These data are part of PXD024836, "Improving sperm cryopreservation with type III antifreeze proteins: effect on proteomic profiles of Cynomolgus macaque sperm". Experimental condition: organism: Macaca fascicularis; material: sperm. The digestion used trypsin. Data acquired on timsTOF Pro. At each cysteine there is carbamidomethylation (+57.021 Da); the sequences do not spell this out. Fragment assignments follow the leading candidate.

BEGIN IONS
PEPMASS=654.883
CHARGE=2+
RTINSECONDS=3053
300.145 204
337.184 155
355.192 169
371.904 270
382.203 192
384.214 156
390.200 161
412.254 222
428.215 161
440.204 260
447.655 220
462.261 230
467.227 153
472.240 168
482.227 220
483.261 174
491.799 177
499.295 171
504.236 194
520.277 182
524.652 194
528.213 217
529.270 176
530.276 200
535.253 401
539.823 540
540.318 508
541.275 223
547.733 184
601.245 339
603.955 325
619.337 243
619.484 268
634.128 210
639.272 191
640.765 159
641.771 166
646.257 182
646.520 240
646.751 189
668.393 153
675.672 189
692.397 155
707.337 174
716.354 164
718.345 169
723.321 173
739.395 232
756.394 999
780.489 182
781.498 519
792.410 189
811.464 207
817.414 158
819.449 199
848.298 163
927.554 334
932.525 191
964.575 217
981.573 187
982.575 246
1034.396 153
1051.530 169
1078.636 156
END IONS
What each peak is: -
Interpretation: unassigned
Neutral mass: 1307.751 Da